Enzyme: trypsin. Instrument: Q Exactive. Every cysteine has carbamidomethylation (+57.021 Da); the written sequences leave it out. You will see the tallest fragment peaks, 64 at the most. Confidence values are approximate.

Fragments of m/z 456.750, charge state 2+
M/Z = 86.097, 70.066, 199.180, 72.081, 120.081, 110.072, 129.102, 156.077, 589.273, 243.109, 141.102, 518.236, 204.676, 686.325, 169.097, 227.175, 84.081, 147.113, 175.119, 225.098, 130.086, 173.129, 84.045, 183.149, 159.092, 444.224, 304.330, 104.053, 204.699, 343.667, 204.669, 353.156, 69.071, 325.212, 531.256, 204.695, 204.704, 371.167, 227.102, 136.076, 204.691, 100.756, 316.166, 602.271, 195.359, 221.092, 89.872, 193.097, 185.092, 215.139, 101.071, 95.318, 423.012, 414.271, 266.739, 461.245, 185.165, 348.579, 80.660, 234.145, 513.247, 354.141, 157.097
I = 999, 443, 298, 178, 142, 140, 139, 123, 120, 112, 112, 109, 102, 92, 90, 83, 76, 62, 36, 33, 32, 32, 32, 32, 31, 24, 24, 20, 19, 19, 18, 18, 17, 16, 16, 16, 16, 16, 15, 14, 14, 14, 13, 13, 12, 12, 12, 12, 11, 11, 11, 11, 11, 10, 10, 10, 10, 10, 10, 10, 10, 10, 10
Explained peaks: 156.08 [y1 +H]; 243.11 [y2 +S]; 371.17 [y3 +Q]; 518.24 [y4 +F]; 589.27 [y5 +A]; 686.33 [y6 +P]; 343.67 [y6(2+)]; 227.18 [b2 +IL]; 225.10 [y2-18]; 353.16 [y3-18]; 354.14 [y3-17]; 199.18 [a2]; 141.10 [internal-PA-28]; 169.10 [internal-PA]; 316.17 [internal-PAF]; 444.22 [internal-PAFQ]; 531.26 [internal-PAFQS]; 70.07 [Imm-P]; 84.05 [Imm-Q-17]; 86.10 [Imm-L/I]; 101.07 [Imm-Q]; 110.07 [Imm-H]; 120.08 [Imm-F]
Peptide candidates:
1. ILPAFQSH: confident, 99%
Formula: C43H65N11O11; Theoretical neutral mass: 911.4865 Da; Share of listed intensity explained: 73%; Bond coverage: 6 of 7; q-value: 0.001